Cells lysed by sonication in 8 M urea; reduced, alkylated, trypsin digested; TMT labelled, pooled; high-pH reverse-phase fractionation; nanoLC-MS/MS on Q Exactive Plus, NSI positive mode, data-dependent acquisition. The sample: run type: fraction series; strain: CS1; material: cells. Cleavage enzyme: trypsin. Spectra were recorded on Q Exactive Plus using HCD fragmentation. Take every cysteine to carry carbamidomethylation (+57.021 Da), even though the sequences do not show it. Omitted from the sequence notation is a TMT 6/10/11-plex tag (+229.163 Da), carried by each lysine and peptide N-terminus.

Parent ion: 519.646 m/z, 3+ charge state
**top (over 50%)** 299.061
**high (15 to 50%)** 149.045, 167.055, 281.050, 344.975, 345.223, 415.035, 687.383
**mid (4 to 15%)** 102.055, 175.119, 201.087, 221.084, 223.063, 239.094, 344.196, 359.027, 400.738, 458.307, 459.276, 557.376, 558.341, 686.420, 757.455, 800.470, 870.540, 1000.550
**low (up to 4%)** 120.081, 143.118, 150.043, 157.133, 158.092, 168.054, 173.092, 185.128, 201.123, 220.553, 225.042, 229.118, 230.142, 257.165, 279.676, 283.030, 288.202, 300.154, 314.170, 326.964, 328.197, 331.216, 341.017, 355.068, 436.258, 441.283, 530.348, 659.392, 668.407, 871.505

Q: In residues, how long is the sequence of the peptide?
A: Its length is 12 residues.

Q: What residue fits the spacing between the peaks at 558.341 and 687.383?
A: The gap equals 129.042 and corresponds to glutamate (E), which has a residue mass of 129.043.

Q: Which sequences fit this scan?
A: TQVELAEVLGIR
Conf.: 99%

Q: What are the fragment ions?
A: 102.06 (immonium E), 158.09 (y1-17), 175.12 (y1), 288.20 (y2), 300.15 (int(AEV)), 314.17 (int(ELA)), 328.20 (y3-17), 331.22 (b1), 345.22 (y3), 441.28 (y4-17), 458.31 (y4), 459.28 (b2), 530.35 (a3), 557.38 (y5), 558.34 (b3), 659.39 (a4), 668.41 (y6-18), 686.42 (y6), 687.38 (b4), 757.46 (y7), 800.47 (b5), 870.54 (y8), 871.51 (b6), 1000.55 (b7)

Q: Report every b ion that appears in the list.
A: b1, b2, b3, b4, b5, b6 and b7.

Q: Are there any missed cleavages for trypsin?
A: It has none.

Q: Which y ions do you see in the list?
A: y1, y2, y3, y4, y5, y6, y7 and y8.